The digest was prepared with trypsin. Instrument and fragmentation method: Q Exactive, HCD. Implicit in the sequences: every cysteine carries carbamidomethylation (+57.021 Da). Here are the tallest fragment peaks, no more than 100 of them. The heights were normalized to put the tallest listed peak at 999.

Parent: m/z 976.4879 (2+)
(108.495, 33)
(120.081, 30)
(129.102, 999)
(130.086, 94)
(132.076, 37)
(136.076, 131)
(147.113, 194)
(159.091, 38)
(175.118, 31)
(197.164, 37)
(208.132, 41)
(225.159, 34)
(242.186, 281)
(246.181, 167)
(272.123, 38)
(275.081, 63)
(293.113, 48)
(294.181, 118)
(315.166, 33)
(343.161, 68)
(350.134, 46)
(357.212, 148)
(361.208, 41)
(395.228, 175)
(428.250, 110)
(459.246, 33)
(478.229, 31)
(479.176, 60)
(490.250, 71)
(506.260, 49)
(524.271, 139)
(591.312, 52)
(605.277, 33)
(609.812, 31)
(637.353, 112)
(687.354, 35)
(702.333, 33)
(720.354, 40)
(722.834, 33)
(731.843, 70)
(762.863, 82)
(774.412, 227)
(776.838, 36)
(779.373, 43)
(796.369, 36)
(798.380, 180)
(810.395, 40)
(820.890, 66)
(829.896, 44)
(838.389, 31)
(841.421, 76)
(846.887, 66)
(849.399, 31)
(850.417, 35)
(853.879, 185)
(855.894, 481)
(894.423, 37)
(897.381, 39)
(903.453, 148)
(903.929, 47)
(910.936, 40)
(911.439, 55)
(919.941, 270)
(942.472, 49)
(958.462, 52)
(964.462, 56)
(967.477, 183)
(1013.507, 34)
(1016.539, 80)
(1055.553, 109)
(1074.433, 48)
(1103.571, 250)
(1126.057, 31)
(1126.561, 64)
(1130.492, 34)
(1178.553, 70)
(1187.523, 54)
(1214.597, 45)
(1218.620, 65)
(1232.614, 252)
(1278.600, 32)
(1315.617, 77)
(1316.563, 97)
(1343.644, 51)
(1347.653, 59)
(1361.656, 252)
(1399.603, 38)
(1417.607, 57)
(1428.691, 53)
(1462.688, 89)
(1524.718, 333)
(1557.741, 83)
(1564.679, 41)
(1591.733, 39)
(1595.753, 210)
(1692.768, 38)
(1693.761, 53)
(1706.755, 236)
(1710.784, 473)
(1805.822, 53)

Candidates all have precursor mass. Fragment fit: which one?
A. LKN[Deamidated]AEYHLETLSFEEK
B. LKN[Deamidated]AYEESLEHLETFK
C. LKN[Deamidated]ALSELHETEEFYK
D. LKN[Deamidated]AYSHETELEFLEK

B = LKN[Deamidated]AYEESLEHLETFK.

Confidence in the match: near certain
Ions assigned: 120.081 imm(F); 129.102 y1-H2O; 130.086 y1-NH3; 136.076 imm(Y); 147.113 y1; 225.159 b2-NH3; 242.186 b2; 293.113 int YE; 294.181 y2; 315.166 int KN[Deamidated]A; 350.134 int N[Deamidated]AY; 357.212 b3; 395.228 y3; 428.250 b4; 478.229 int KN[Deamidated]AY; 479.176 int N[Deamidated]AYE; 506.260 y4-H2O; 524.271 y4; 591.312 b5; 637.353 y5; 720.354 b6; 762.863 y12(2+); 774.412 y6; 779.373 b13(2+); 798.380 y13(2+); 820.890 b14-H2O(2+); 829.896 b14(2+); 846.887 y14-H2O(2+); 849.399 b7; 855.894 y14(2+); 894.423 b15-H2O(2+); 903.453 y7; 910.936 y15-H2O(2+); 911.439 y15-H2O(2+) 13C; 919.941 y15(2+); 967.477 precursor-H2O(2+); 1016.539 y8; 1103.571 y9; 1178.553 b10; 1214.597 y10-H2O; 1232.614 y10; 1315.617 b11; 1343.644 y11-H2O; 1361.656 y11; 1428.691 b12; 1524.718 y12; 1557.741 b13; 1595.753 y13; 1692.768 y14-H2O; 1693.761 y14-NH3; 1710.784 y14